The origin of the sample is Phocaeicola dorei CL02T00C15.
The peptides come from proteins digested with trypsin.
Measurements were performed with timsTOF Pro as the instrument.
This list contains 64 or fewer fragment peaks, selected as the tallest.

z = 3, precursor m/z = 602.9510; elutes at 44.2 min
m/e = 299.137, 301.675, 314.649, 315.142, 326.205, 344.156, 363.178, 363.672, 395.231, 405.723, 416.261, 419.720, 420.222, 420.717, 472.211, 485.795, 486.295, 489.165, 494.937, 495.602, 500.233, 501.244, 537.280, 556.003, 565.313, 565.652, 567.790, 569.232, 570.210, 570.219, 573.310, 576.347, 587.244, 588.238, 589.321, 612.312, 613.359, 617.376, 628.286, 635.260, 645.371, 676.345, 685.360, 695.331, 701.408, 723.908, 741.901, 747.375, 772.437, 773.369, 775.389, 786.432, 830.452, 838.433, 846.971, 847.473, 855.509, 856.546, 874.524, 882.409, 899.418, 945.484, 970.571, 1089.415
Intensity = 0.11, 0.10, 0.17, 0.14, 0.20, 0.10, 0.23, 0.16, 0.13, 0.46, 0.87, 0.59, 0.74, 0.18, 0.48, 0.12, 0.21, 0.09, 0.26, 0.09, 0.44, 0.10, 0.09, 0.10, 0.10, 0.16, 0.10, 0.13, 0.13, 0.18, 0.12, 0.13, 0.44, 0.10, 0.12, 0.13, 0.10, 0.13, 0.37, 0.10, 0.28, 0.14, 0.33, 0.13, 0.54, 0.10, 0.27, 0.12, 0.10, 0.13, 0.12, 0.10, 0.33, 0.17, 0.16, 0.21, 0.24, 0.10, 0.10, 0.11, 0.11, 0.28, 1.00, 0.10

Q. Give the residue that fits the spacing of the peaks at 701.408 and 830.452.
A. The gap amounts to 129.044; the matching residue is glutamate (E) at residue mass 129.043.

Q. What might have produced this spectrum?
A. ANSAQDFQDEVWLQR (99%)

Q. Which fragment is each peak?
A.
416.261  y_3
701.408  y_5
472.211  b_5
587.244  b_6
830.452  y_6
945.484  y_7
570.219  b_6-NH3
569.232  b_6-H2O
301.675  y_4 2+
344.156  b_4
1089.415  b_10-NH3
537.280  y_8 2+

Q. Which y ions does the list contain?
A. y3, y4, y5, y6, y7 and y8.

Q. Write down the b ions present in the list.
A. b4, b5 and b6.

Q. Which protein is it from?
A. RagB/SusD family nutrient uptake outer membrane protein (F2Z07_07120, A0A6L3J5M7), residues 442 to 456; the same sequence is also encoded elsewhere (other genes: 4).